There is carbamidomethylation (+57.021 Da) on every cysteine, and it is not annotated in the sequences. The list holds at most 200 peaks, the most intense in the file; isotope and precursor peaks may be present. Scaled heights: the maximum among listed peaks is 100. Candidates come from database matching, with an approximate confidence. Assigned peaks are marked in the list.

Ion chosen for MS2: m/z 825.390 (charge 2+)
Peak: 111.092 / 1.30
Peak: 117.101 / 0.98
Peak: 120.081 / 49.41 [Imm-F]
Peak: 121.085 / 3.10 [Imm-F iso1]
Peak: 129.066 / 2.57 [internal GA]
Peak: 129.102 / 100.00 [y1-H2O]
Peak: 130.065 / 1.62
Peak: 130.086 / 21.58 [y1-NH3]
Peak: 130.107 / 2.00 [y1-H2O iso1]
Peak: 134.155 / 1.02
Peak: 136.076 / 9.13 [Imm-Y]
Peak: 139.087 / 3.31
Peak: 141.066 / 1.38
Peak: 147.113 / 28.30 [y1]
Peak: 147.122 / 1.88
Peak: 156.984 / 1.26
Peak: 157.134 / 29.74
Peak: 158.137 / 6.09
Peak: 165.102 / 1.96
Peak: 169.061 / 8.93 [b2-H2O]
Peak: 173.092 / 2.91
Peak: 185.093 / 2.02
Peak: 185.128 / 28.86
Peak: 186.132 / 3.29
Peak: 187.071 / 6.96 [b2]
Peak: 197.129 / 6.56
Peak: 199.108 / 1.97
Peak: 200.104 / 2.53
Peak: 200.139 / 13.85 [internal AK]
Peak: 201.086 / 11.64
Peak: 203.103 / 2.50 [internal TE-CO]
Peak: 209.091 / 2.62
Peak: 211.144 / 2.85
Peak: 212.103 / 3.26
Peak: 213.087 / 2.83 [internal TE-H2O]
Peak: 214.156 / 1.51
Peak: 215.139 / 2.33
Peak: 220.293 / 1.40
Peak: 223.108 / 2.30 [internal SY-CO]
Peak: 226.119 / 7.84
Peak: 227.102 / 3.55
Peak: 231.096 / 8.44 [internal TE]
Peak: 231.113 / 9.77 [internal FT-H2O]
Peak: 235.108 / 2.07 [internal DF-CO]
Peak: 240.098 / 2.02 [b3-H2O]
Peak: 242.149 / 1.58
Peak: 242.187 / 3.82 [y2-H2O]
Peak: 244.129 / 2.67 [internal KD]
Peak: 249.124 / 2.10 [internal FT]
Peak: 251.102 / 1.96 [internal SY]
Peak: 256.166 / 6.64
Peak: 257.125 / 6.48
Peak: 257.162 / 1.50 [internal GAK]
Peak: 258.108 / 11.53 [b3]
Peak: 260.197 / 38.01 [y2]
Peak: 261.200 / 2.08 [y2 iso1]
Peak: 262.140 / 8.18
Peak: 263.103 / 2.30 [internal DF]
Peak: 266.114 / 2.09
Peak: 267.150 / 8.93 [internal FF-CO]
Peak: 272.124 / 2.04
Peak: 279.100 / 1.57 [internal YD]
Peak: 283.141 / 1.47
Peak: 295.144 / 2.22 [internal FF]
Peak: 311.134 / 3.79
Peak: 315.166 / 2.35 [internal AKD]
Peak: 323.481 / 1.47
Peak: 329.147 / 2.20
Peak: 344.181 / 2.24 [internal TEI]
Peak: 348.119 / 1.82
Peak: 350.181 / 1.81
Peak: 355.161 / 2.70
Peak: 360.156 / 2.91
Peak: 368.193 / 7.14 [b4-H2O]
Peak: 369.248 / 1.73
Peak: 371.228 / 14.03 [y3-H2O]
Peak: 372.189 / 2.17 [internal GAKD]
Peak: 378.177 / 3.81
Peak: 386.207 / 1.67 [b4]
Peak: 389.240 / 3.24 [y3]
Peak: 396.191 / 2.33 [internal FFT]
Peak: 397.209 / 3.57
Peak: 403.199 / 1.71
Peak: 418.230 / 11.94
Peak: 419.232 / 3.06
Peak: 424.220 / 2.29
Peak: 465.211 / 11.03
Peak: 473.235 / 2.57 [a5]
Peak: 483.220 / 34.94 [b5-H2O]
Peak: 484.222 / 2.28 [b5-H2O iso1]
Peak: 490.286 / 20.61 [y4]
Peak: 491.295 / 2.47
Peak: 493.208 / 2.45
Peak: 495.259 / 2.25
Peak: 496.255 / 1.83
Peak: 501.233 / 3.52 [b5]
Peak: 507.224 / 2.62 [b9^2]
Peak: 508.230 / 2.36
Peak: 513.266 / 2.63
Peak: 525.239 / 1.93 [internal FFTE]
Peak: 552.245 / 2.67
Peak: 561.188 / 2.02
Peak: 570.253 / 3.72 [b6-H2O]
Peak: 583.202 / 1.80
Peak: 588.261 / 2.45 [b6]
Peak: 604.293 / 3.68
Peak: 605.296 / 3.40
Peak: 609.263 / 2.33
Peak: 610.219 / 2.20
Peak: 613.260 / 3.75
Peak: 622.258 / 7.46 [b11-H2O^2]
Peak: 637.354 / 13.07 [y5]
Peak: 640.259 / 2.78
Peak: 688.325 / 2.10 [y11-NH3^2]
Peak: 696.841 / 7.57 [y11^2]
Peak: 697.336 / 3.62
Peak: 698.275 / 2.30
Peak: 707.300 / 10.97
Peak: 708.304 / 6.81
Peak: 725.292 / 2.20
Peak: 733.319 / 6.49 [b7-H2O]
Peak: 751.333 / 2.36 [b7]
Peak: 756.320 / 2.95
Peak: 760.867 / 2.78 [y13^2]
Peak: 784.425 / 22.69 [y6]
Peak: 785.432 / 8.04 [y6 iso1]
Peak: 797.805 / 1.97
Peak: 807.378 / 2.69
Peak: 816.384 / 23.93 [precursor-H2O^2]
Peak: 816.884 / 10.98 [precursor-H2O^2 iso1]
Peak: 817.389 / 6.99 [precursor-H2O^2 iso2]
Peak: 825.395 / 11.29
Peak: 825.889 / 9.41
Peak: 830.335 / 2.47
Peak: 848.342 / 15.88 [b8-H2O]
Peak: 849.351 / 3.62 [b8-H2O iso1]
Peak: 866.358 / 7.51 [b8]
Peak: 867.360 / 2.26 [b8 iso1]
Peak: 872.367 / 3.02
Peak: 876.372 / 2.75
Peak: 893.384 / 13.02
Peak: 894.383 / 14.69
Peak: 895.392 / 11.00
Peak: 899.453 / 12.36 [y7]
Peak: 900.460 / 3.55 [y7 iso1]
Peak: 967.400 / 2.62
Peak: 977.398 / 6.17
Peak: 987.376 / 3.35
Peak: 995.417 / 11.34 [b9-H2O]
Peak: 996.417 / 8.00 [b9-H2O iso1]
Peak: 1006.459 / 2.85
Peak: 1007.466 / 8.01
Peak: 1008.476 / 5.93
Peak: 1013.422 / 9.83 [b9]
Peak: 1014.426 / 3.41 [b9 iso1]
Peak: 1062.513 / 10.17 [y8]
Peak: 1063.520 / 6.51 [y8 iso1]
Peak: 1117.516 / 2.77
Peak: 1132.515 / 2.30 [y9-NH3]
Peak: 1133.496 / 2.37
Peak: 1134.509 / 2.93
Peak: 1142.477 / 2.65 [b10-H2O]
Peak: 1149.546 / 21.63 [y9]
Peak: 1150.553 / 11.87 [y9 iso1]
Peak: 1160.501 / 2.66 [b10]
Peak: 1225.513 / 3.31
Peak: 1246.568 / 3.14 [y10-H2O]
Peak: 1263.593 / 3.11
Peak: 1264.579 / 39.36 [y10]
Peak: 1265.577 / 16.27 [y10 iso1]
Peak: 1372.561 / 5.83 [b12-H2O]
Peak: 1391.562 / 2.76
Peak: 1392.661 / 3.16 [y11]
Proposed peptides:
1. EGAKDSYDFFTEIK: almost certain
Chemical formula: C75H108N16O26
Calculated monoisotopic mass: 1648.7621 Da
Intensity explained: 66%
Taxon: Homo sapiens
Neutral mass: 1648.765 Da
Stretches of unproven order: none

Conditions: The sample material stems from Homo sapiens. For digestion, trypsin was used. Precursor fragmentation: HCD.